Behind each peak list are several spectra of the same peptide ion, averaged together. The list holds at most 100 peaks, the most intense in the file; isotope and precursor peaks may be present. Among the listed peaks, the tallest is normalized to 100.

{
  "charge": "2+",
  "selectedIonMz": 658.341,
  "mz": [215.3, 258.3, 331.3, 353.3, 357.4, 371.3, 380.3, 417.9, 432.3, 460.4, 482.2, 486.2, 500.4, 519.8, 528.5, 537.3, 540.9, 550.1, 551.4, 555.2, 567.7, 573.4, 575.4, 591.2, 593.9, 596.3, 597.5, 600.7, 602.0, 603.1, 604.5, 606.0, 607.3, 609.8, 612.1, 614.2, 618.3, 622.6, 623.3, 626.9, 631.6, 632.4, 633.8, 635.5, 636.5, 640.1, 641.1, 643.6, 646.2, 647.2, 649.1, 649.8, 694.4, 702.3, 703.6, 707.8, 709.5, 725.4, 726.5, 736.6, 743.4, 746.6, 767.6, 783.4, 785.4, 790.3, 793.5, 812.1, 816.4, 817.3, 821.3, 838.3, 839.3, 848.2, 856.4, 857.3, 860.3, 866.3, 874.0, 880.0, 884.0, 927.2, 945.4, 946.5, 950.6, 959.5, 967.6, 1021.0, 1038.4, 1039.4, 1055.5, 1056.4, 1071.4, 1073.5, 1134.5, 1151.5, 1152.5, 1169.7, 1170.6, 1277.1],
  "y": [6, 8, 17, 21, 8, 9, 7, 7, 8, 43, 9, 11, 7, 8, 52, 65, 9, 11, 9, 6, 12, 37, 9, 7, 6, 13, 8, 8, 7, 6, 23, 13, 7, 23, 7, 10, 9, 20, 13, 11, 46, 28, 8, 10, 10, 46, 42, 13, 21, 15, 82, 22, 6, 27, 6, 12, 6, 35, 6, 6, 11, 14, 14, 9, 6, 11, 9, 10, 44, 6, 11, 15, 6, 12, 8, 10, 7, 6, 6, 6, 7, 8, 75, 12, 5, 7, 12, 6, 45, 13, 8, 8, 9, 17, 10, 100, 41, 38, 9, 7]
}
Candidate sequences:
* EIQENEIEALK 0.99
Mods: none; Chemical formula: C56H94N14O22; Bonds covered: 9 of 10; Source protein: eIF-2-alpha kinase GCN2 (gcn2, Q9HGN1); Location: 12-22; Protein's organism: Schizosaccharomyces pombe; Order taken from the database: A9-L10
Ions assigned:
- 215.3: a(2)
- 331.3: y(3)
- 353.3: b(3)-H2O
- 371.3: b(3)
- 460.4: y(4)
- 482.2: b(4)-H2O
- 500.4: b(4)
- 537.3: y(9)++
- 555.2: y(5)-H2O
- 573.4: y(5)
- 593.9: y(10)++
- 596.3: b(5)-H2O
- 614.2: b(5)
- 649.1: precursor-H2O++
- 702.3: y(6)
- 725.4: b(6)-H2O
- 726.5: b(6)-H2O 13C
- 743.4: b(6)
- 816.4: y(7)
- 817.3: y(7) 13C
- 838.3: b(7)-H2O
- 856.4: b(7)
- 945.4: y(8)
- 946.5: y(8) 13C
- 1038.4: b(9)-H2O
- 1039.4: b(9)-H2O 13C
- 1055.5: y(9)-H2O
- 1073.5: y(9)
- 1151.5: b(10)-H2O
- 1152.5: b(10)-H2O 13C
- 1169.7: b(10)
- 1170.6: b(10) 13C

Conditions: Sample species: Schizosaccharomyces pombe. Acquired with CID fragmentation. The fragment scans are low resolution (about ±0.5 m/z).